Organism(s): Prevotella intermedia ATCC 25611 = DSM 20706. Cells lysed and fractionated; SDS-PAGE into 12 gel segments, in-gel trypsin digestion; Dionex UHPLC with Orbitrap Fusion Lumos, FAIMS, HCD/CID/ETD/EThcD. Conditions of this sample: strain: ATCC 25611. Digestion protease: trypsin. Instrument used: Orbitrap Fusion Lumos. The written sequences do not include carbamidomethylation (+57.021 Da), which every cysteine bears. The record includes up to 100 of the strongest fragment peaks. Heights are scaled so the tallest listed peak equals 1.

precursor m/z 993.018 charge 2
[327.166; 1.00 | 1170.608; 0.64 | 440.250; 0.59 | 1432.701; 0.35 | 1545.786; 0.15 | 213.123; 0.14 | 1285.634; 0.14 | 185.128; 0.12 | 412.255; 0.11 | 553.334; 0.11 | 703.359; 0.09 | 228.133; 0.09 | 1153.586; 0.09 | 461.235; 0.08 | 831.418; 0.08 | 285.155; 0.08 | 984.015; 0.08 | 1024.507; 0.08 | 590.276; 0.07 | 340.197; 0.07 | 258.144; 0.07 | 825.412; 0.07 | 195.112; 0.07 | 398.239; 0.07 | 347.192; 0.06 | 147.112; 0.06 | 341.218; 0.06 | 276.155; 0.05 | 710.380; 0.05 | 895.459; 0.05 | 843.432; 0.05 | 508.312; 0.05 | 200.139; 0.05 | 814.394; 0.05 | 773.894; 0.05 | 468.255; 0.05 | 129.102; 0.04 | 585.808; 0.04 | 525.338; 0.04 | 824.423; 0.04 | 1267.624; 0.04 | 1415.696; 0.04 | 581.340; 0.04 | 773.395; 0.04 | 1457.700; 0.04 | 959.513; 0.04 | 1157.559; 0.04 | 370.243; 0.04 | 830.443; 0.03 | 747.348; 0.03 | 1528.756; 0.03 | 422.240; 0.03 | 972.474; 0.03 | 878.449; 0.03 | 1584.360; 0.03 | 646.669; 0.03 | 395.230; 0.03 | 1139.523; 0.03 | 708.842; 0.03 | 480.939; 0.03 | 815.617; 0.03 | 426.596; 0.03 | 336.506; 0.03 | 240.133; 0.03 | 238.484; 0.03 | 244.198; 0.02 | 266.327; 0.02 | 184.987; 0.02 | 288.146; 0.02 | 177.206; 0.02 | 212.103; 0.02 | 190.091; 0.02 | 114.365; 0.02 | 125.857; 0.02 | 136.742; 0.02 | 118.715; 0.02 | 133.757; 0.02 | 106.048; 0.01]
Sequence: [Acetyl]-GLNLIFDPNKQLENAEK
Match probability: 90%
Modifications: acetylation on the N-terminus
Calculated mass: 1984.0266 Da
Explained intensity: 81%
Bonds covered: 14 of 16
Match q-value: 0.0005
Peak assignments: 147.112 y1; 276.155 y2; 347.192 y3; 461.235 y4; 590.276 y5; 703.359 y6; 831.418 y7; 959.513 y8; 1170.608 y10; 585.808 y10++; 1285.634 y11; 1432.701 y12; 1545.786 y13; 773.395 y13++; 213.123 b2; 327.166 b3; 440.250 b4; 553.334 b5; 129.102 y1-H2O; 258.144 y2-H2O; 814.394 y7-NH3; 1153.586 y10-NH3; 1267.624 y11-H2O; 1528.756 y13-NH3; 878.449 y15-NH3++; 195.112 b2-H2O; 422.240 b4-H2O; 895.459 b8-NH3; 185.128 a2; 412.255 a4; 525.338 a5; 984.015 precursor-H2O++; 200.139 LN-CO internal; 212.103 PN internal; 228.133 LN internal; 340.197 PNK internal; 341.218 LNL internal; 370.243 KQL internal; 468.255 PNKQ internal; 581.340 PNKQL internal; 710.380 PNKQLE internal; 773.894 y13++ isotope